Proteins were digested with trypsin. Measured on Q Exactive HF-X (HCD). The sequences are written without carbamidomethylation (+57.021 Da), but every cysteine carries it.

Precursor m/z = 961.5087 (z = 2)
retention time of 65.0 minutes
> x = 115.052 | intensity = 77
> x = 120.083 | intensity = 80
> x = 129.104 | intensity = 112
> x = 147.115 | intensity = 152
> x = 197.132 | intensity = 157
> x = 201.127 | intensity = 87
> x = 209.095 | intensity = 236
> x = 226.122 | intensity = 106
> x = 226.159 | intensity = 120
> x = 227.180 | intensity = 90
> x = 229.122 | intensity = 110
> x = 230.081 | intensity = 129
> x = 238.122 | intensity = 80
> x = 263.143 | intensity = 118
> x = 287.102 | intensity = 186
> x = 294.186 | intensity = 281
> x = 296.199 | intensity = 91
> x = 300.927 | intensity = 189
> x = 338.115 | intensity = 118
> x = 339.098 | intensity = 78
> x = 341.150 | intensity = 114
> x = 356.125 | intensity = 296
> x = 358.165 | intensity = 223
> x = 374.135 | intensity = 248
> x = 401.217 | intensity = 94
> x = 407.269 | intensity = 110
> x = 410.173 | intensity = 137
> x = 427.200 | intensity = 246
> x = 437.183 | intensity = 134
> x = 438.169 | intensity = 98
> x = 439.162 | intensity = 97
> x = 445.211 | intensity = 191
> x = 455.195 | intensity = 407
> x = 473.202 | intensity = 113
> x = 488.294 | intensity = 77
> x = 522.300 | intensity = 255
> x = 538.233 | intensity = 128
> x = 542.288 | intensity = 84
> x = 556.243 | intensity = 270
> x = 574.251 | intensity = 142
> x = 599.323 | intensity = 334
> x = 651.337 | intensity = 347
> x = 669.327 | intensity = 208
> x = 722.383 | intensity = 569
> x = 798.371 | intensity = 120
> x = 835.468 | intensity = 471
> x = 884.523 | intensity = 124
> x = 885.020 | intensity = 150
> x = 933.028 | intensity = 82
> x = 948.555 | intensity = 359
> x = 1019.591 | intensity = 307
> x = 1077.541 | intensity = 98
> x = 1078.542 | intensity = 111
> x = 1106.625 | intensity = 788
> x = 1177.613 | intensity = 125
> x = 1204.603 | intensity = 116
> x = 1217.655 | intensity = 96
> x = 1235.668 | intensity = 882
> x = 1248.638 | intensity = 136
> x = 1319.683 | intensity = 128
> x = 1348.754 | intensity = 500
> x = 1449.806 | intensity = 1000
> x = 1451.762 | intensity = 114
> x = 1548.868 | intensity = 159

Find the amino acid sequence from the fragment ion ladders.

The precursor, m/z 961.5087 with charge state 2+, has neutral mass 1921.003 Da.

Reading the y ions from the C-terminus, with water plus a proton (19.018) as the start:
y1 147.115: +128.097 = K
y2 294.186: +147.071 = F
y3 407.269: +113.083 = L/I
y4 522.300: +115.031 = D
y6 722.383: +200.083 = a gap that fits A + E (order open)
y7 835.468: +113.085 = L/I
y8 948.555: +113.087 = L/I
y9 1019.591: +71.036 = A
y10 1106.625: +87.034 = S
y11 1235.668: +129.043 = E
y12 1348.754: +113.086 = L/I
y13 1449.806: +101.052 = T
y14 1548.868: +99.062 = V
Subtract the last y ion from the whole peptide (MH+): 373.14 = an unread stretch

b ladder, read from the N-terminal end, beginning with a proton (1.007):
b(n) 115.052: +114.045 = tentatively N, or G + G
b(n) 230.081: +115.029 = D
b(n) 287.102: +57.021 = G
b(n) 374.135: +87.033 = S
b(n) 473.202: +99.067 = V
b(n) 574.251: +101.049 = T

Reading, N- to C-terminus: <gap 114.045>DGSVTLESALL<gap 200.083>DLFK (unresolved stretches are given as masses). L = Leu or Ile.

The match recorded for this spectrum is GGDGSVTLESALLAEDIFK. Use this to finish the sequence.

114.045 = GG (calculated 114.043)
200.083 = AE (calculated 200.080)
Its calculated mass is 1920.968 Da, and the precursor gives 1921.003.

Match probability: 99%
Interpreted peaks: 147.115 y1 +K; 294.186 y2 +F; 407.269 y3 +I; 522.300 y4 +D; 722.383 y6 +AE; 835.468 y7 +L; 948.555 y8 +L; 1019.591 y9 +A; 1106.625 y10 +S; 1235.668 y11 +E; 1348.754 y12 +L; 1449.806 y13 +T; 1548.868 y14 +V; 115.052 b2 +GG; 230.081 b3 +D; 287.102 b4 +G; 374.135 b5 +S; 473.202 b6 +V; 574.251 b7 +T; 129.104 y1-H2O; 1217.655 y11-H2O; 356.125 b5-H2O; 455.195 b6-H2O; 556.243 b7-H2O; 669.327 b8-H2O; 798.371 b9-H2O; 445.211 a6; 201.127 internal VT; 227.180 internal LL; 120.083 immonium F
Probable second peptide in the scan: IDELMAAVDSYIPTPER (2+), giving 229.122 b2; 358.165 b3; 401.217 y3; 599.323 y5; 1077.541 y9